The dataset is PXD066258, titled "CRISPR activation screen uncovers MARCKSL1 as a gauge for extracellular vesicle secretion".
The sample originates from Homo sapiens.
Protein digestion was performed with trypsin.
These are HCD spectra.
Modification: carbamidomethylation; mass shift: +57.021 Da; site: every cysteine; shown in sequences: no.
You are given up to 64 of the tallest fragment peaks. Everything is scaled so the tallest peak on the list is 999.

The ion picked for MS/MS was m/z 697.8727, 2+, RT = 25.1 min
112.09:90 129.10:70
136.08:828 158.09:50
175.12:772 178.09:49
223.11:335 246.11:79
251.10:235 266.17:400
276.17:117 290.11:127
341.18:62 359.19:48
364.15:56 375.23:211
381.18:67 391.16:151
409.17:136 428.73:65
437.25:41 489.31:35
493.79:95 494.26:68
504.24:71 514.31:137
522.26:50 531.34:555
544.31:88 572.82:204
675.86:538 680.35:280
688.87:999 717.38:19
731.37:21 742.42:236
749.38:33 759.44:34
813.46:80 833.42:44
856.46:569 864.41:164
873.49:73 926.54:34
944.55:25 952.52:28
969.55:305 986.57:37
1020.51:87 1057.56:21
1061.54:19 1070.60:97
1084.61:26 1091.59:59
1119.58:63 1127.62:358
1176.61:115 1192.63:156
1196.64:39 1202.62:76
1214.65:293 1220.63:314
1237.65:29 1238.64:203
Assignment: YSGTLNLDRVTR, probability 0.99
PTMs: none | Calculated monoisotopic mass: 1393.7314 Da | Cleavages seen: 10 of 11 | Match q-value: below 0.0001 | Protein: Fatty acid synthase (FASN, P49327) | Position in protein: 1996-2007 | Precursor neutral mass: 1393.731 Da
Peak annotations:
112.09:90 [Imm-R-NH3] 129.10:70 [?]
136.08:828 [Imm-Y] 158.09:50 [y1-NH3]
175.12:772 [y1] 178.09:49 [?]
223.11:335 [a2] 246.11:79 [int SGT]
251.10:235 [b2] 266.17:400 [?]
276.17:117 [y2] 290.11:127 [b3-H2O]
341.18:62 [?] 359.19:48 [int SGTL]
364.15:56 [?] 375.23:211 [y3]
381.18:67 [a4] 391.16:151 [b4-H2O]
409.17:136 [b4] 428.73:65 [y7-NH3²⁺]
437.25:41 [y7²⁺] 489.31:35 [?]
493.79:95 [y8²⁺] 494.26:68 [a5]
504.24:71 [b5-H2O] 514.31:137 [y4-NH3]
522.26:50 [b5] 531.34:555 [y4]
544.31:88 [y9²⁺] 572.82:204 [y10²⁺]
675.86:538 [?] 680.35:280 [?]
688.87:999 [p-H2O²⁺] 717.38:19 [?]
731.37:21 [b7-H2O] 742.42:236 [y6-NH3]
749.38:33 [b7] 759.44:34 [y6]
813.46:80 [?] 833.42:44 [?]
856.46:569 [y7-NH3] 864.41:164 [b8]
873.49:73 [y7] 926.54:34 [?]
944.55:25 [?] 952.52:28 [?]
969.55:305 [y8-NH3] 986.57:37 [y8]
1020.51:87 [b9] 1057.56:21 [?]
1061.54:19 [?] 1070.60:97 [y9-NH3]
1084.61:26 [?] 1091.59:59 [a10]
1119.58:63 [b10] 1127.62:358 [y10-NH3]
1176.61:115 [?] 1192.63:156 [a11]
1196.64:39 [?] 1202.62:76 [b11-H2O]
1214.65:293 [y11-NH3] 1220.63:314 [b11]
1237.65:29 [?] 1238.64:203 [?]